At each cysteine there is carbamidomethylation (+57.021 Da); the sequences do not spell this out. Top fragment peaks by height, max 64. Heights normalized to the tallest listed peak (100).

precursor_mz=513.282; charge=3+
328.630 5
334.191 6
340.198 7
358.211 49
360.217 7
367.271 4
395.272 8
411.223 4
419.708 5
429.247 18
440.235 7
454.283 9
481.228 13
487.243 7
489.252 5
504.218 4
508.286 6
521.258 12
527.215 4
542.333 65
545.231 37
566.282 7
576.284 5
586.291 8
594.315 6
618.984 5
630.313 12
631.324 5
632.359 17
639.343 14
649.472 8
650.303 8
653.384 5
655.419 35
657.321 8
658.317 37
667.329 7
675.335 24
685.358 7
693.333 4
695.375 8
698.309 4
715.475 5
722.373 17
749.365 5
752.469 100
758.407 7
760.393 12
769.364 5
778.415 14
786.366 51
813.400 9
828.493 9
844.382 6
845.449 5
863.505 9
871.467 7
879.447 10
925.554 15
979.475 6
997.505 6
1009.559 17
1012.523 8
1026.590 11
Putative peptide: M[+15.9949]LHM[+15.9949]IQPLLAPGGK
P(correct): 0.99
Mods: oxidation on M1 and oxidation on M4 | Chemical formula: C68H116N18O18S2 | Theoretical neutral mass: 1536.8156 Da | Share of listed intensity explained: 57% | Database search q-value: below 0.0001 | Organism: Phytophthora nicotianae | Residues whose order the peaks leave open: M1-M4, G12-K14
What each peak is:
b_3-CH4SO 334.19
y_4-H2O 340.20
y_4 358.21
y_5 429.25
b_4-CH4SO 481.23
b_4-H2O 527.22
y_6 542.33
b_4 545.23
b_5-CH4SO 594.32
a_5 630.31
b_11++ 639.34
y_7 655.42
b_5 658.32
b_6-CH4SO 722.37
y_8 752.47
b_6 786.37
y_9-NH3 863.51
b_8-NH3 979.48

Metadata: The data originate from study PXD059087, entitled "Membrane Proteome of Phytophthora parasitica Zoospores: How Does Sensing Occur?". This one is from Phytophthora nicotianae. Sample details: material: zoospore flagella membrane fraction; time: zoospore stage; medium: V8 liquid medium, then 2% water agar for 7 days, zoospores released in water; extract: membrane-enriched (Mem-PER), SDS-PAGE gel band in-gel tryptic digest. The proteins had been digested by trypsin. Spectra from timsTOF Pro.